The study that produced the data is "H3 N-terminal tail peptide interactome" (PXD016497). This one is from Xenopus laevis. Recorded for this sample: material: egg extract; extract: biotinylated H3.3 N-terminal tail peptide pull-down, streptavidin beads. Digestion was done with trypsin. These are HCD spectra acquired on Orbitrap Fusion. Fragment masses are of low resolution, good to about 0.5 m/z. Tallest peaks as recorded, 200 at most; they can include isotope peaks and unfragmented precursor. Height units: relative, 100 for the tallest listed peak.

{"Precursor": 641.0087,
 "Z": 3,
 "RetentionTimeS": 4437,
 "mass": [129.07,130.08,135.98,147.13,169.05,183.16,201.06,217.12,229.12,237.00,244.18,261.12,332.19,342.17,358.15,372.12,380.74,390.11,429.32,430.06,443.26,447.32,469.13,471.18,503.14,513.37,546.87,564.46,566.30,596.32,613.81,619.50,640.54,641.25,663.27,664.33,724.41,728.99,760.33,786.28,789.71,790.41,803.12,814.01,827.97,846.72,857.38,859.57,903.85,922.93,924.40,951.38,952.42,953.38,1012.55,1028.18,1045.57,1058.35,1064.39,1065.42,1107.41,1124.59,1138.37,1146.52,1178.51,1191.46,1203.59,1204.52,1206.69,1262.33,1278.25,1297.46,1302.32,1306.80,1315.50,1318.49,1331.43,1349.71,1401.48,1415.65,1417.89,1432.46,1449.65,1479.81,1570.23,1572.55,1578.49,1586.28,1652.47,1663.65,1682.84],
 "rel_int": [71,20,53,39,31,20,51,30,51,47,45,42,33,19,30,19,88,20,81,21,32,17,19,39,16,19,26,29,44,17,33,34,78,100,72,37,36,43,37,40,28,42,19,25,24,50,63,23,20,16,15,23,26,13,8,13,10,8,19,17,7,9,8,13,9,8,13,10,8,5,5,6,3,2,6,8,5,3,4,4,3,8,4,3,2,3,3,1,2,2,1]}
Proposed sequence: TYITDPPYIPPPPPQPK
ID confidence: very high, 99%
Elemental formula: C93H137N19O25; Calculated monoisotopic mass: 1920.0033 Da; Precursor error: +0.5 ppm; Cleavages seen: 9 of 16; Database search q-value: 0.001; From protein: LIM domain containing preferred translocation partner in lipoma L homeolog isoform X1 (lpp.L, A0A1L8GA84)
Ion assignments: 129.07 (y1-18), 135.98 (immonium Y), 147.13 (y1), 237.00 (a2), 244.18 (y2), 332.19 (y6^2), 372.12 (y3), 380.74 (y7^2), 429.32 (y8^2), 469.13 (y4), 566.30 (y5), 663.27 (y6), 760.33 (y7), 857.38 (y8), 951.38 (b8), 1064.39 (b9)